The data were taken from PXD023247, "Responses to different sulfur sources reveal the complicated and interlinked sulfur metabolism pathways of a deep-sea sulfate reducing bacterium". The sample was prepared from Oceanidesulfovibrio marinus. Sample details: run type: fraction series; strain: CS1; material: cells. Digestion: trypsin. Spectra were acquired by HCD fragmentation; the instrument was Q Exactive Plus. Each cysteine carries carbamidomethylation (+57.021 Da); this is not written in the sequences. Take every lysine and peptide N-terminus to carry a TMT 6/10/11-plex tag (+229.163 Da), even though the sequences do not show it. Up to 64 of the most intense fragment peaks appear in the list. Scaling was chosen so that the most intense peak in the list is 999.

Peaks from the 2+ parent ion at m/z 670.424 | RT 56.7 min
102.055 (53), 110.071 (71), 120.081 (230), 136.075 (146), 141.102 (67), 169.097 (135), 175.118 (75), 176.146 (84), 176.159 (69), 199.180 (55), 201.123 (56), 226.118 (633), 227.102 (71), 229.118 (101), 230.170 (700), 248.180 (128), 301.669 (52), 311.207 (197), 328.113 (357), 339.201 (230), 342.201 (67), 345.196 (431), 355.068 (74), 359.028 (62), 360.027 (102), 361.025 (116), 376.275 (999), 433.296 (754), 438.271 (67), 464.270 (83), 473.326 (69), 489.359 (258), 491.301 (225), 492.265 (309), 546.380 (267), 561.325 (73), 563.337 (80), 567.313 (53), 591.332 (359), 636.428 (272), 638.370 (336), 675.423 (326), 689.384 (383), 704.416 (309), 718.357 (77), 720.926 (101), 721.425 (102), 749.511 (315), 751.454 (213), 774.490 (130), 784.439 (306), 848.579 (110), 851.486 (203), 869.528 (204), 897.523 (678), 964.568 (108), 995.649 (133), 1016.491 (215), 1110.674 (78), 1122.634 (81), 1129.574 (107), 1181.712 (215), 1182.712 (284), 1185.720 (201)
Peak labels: {"376.28": "y1", "489.36": "y2", "636.43": "y3", "749.51": "y4", "848.58": "y5", "995.65": "y6", "345.20": "b1", "492.27": "b2", "591.33": "b3", "704.42": "b4", "851.49": "b5", "964.57": "b6", "464.27": "a2", "563.34": "a3", "120.08": "imm. F", "230.17": "intact tag"}
Best match: DFVLFLK
Chance of being right: 99%
Next best: none
Chemical formula: C61[13C]8H108N10[15N]2O14; Monoisotopic mass: 1338.8317 Da; Cleavages seen: 6 of 6; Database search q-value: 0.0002; Observed mass: 1338.833 Da; Residues whose order the peaks leave open: none